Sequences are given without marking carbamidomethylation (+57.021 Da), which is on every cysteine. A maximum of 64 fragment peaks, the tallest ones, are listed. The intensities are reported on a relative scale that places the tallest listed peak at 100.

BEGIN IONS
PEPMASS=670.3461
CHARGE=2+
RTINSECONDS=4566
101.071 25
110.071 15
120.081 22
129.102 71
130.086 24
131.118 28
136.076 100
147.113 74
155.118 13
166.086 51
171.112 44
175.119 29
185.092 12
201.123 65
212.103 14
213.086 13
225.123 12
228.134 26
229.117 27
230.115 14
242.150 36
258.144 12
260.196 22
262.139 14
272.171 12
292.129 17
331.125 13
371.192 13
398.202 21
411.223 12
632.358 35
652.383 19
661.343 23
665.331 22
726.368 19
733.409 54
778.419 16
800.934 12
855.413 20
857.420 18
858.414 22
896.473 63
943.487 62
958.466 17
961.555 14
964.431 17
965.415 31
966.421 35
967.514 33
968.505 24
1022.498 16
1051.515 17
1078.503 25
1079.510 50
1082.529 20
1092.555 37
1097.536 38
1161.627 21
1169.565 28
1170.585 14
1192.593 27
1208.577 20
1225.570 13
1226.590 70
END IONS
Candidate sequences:
1. IGSDAYTGSLLDK	0.90
PTMs: none
Elemental formula: C58H94N14O22
Intensity explained: 37%
Bond coverage: 9 of 12
Order not shown by the fragments: G8-L11
Explained peaks: 147.11 y1; 262.14 y2; 632.36 y6; 733.41 y7; 896.47 y8; 967.51 y9; 1082.53 y10; 1169.57 y11; 1226.59 y12; 171.11 b2; 258.14 b3; 129.10 y1-H2O; 130.09 y1-NH3; 1208.58 y12-H2O; 331.13 internal-GSDA; 136.08 immonium Y

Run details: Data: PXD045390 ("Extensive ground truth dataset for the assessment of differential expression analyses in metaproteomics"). Enzymatic digestion was performed using trypsin. Recorded with HCD fragmentation (instrument: Orbitrap Exploris 480).